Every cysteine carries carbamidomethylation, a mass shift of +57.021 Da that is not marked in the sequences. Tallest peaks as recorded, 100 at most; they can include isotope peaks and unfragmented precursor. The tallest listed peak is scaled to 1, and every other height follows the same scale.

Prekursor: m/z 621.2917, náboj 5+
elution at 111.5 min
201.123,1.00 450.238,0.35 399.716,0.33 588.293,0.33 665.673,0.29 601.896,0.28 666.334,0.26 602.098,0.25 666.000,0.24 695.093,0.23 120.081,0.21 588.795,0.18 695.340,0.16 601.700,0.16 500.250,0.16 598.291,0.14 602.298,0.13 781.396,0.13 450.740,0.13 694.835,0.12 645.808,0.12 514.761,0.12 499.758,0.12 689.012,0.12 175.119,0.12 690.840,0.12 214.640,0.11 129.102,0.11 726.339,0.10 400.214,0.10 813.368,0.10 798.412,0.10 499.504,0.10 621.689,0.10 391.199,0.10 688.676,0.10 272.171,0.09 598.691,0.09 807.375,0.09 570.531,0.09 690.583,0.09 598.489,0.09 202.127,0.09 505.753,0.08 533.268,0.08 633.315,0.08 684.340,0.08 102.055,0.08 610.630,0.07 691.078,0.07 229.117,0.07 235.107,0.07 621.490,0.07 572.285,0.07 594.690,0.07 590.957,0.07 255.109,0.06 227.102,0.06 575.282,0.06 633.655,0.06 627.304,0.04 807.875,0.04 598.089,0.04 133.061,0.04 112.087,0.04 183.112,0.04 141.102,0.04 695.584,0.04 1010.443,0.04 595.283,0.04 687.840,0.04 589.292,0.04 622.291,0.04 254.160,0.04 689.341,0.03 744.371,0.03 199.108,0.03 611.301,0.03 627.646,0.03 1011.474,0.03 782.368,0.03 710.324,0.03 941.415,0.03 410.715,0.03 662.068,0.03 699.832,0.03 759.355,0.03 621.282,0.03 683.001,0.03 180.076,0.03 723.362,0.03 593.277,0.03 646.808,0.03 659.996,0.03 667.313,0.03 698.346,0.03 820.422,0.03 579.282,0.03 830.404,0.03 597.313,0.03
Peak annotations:
  175.119 y(1)
  272.171 y(2)
  214.640 y(3)++
  798.412 y(7)
  399.716 y(7)++
  450.238 y(8)++
  514.761 y(9)++
  588.293 y(10)++
  645.808 y(11)++
  710.324 y(12)++
  807.375 y(14)++
  633.315 y(16)+++
  665.673 y(17)+++
  229.117 b(2)
  500.250 b(4)
  726.339 b(6)
  813.368 b(7)
  941.415 b(8)
  254.160 y(2)-H2O
  597.313 y(5)-NH3
  684.340 y(6)-NH3
  781.396 y(7)-NH3
  391.199 y(7)-NH3++
  1011.474 y(9)-NH3
  505.753 y(9)-H2O++
  579.282 b(5)-H2O
  1010.443 b(9)-H3PO4
  201.123 a(2)
  698.346 a(6)
  601.700 p-H3PO4^5
  199.108 internal TP
  227.102 internal PE
  102.055 immonium E
  112.087 immonium R-NH3
  120.081 immonium F
  202.127 a(2) iso1
  400.214 y(7)++ iso1
  450.740 y(8)++ iso1
  588.795 y(10)++ iso1
  589.292 y(10)++ iso2
  601.896 p-H3PO4^5 iso1
  602.098 p-H3PO4^5 iso2
  602.298 p-H3PO4^5 iso3
  633.655 y(16)+++ iso1
  807.875 y(14)++ iso1
Possible sequences: {"DLDRPESQS[Phospho]PKRPPEDFETPSGERPR": "near certain, 99%"}
Mods: phosphorylation on S9 | Monoisotopic mass: 3101.4204 Da | Explained intensity: 61% | Bond coverage: 17 of 25 | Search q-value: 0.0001 | Protein match: General transcription factor 3C polypeptide 2 (GTF3C2, Q8WUA4) | Location: 159-184 | Taxon: Homo sapiens | Measured neutral mass: 3101.422 Da | Residues whose order the peaks leave open: D1-L2, D3-R4, P5-E6, K11-R12, P20-E23

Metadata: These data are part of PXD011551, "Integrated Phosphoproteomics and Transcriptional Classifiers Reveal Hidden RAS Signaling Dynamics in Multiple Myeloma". Sample origin: Homo sapiens. The proteins underwent trypsin digestion. The mass spectrometer used was Q Exactive Plus, with HCD as the fragmentation method.